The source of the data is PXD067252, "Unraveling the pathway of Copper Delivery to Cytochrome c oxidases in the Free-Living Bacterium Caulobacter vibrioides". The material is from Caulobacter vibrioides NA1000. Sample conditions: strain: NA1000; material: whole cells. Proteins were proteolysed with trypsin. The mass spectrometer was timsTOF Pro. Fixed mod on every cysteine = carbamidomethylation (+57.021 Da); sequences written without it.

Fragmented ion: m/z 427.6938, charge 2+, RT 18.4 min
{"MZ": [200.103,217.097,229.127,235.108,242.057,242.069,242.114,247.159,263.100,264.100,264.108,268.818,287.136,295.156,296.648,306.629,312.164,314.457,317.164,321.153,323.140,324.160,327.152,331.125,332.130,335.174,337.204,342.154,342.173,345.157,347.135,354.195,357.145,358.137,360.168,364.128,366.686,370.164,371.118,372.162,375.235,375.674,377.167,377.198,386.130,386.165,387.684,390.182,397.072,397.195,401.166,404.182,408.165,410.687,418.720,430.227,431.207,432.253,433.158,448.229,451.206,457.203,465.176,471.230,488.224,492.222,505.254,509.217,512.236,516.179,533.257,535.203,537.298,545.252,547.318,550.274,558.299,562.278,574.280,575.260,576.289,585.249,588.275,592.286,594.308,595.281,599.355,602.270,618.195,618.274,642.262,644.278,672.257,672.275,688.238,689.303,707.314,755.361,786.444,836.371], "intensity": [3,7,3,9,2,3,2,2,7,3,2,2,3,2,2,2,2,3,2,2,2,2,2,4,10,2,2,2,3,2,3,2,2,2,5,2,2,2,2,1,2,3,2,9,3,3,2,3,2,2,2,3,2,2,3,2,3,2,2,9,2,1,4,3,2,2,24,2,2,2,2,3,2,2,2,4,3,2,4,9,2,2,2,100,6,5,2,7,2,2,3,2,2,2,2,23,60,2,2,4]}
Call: FDSGAMAR
Estimated confidence: 99%
Mods: none | Formula: C35H55N11O12S | Calculated mass: 853.3752 Da | Bonds covered: 5 of 7 | Protein's organism: Caulobacter vibrioides | Residues whose order the peaks leave open: M6-R8
Interpreted peaks:
y2-NH3 229.127
a2 235.108
b2 263.100
y6++ 296.648
internal-DSGA 331.125
b3-H2O 332.130
y7-H2O++ 345.157
internal-SGAM 347.135
y3-NH3 360.168
y3 377.198
y4-NH3 431.207
y4 448.229
y5-NH3 488.224
y5 505.254
y6-H2O 574.280
y6-NH3 575.260
y6 592.286
y7-H2O 689.303
y7 707.314